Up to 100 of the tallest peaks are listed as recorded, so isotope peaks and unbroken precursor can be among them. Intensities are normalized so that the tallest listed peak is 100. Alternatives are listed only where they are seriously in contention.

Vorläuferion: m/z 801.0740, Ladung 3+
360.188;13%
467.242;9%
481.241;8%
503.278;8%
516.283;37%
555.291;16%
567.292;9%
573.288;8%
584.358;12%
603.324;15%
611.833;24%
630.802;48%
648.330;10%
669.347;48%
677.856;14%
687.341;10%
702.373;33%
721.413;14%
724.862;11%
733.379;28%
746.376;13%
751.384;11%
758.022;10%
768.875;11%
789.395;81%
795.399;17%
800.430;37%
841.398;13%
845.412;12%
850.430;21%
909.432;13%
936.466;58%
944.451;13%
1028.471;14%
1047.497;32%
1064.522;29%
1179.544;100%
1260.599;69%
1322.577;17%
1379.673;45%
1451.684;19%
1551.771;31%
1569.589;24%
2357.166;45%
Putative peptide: (fo)-RLTGKHETASIDQFSWGVANR
Est. probability: 0.55
Could also be: RLT(fo)GKHETASIDQFSWGVANR, probability 0.20; RLTGK(fo)HETASIDQFSWGVANR, probability 0.10; none of these, probability 0.15
The doubt is over which residue is modified.
Measured neutral mass: 2400.200 Da
Fragment ions, taking the likeliest candidate:
mz,ion
467.24,b8-H2O^2
516.28,y5
555.29,b10^2
584.36,b5
603.32,b11-NH3^2
611.83,b11^2
669.35,b12^2
702.37,y6
721.41,b6
724.86,b13-NH3^2
733.38,b13^2
789.40,y7
795.40,precursor-NH3^3
850.43,b15^2
909.43,y16^2
936.47,y8
1047.50,y9-NH3
1064.52,y9
1179.54,y10
1379.67,y12
1551.77,y14

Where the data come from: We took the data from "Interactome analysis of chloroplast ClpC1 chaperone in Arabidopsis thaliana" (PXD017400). The sample derives from Arabidopsis thaliana. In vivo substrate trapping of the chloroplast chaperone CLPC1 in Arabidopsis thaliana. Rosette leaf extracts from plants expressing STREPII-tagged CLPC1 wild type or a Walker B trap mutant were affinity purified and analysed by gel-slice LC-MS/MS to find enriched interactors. Recorded for this sample: material: rosette leaf, StrepTactin affinity eluate. The digesting enzyme was trypsin. Source instrument: Q Exactive.